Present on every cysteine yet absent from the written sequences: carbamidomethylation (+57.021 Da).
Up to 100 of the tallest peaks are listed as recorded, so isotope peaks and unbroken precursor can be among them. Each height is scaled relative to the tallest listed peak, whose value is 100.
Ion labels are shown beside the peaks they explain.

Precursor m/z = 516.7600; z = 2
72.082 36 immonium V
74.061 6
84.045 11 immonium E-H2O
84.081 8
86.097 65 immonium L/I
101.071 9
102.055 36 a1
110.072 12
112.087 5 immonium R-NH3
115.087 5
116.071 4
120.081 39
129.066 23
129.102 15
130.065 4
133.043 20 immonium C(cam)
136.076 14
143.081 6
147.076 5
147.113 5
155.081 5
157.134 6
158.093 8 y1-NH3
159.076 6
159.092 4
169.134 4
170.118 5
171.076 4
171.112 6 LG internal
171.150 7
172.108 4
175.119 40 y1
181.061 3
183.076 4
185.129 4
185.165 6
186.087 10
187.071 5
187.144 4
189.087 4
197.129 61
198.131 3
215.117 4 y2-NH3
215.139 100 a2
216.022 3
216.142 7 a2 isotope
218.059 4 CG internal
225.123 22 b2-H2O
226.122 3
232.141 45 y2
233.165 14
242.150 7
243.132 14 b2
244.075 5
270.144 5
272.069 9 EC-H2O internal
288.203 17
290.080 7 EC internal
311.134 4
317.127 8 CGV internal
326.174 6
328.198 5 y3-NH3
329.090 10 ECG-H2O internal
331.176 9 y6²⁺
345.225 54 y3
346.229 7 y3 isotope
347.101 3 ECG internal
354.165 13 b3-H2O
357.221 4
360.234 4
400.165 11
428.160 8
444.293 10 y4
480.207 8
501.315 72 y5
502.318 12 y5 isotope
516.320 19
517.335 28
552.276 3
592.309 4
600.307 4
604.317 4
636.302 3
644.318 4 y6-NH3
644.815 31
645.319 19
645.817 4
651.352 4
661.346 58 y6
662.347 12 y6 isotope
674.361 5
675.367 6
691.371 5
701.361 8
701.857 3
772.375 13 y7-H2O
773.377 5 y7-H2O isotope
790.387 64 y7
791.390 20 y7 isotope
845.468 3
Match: EIECGVLGR
Confidence: 0.99
Modifications: only the fixed ones
Elemental formula: C42H73N13O15S
Precursor mass error: -1.5 ppm
Protein's organism: Frankia alni
Neutral mass: 1031.505 Da

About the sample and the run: Sample organism: Frankia alni ACN14a. Sample details: strain: ACN14a. Digestion was done with trypsin. Instrument used: Q Exactive.